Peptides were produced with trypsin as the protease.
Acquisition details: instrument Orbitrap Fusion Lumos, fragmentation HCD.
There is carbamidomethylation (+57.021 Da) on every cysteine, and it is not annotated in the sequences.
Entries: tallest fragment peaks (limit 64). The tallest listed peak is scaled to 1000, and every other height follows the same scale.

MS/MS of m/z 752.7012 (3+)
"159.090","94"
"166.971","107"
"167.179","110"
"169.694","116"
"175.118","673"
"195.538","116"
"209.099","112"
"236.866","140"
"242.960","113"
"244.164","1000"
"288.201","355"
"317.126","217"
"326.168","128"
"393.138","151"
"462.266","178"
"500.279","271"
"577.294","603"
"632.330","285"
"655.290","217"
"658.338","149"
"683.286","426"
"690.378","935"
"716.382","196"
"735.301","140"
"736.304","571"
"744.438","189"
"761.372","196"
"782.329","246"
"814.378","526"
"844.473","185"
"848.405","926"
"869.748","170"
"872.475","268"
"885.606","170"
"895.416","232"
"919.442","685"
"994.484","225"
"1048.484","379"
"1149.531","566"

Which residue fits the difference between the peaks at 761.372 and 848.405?
That is a gap of 87.033, so it matches serine (S) (residue mass 87.032).

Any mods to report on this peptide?
No, none to report.

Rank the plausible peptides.
1. YGGDEFIIVLTEASENETLR: high

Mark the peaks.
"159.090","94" [?]
"166.971","107" [?]
"167.179","110" [?]
"169.694","116" [?]
"175.118","673" [y1]
"195.538","116" [?]
"209.099","112" [?]
"236.866","140" [?]
"242.960","113" [?]
"244.164","1000" [?]
"288.201","355" [y2]
"317.126","217" [?]
"326.168","128" [?]
"393.138","151" [b4]
"462.266","178" [?]
"500.279","271" [y4-H2O]
"577.294","603" [?]
"632.330","285" [y5]
"655.290","217" [?]
"658.338","149" [?]
"683.286","426" [?]
"690.378","935" [?]
"716.382","196" [?]
"735.301","140" [?]
"736.304","571" [?]
"744.438","189" [?]
"761.372","196" [y6]
"782.329","246" [b7]
"814.378","526" [?]
"844.473","185" [?]
"848.405","926" [y7]
"869.748","170" [?]
"872.475","268" [?]
"885.606","170" [?]
"895.416","232" [b8]
"919.442","685" [y8]
"994.484","225" [b9]
"1048.484","379" [y9]
"1149.531","566" [y10]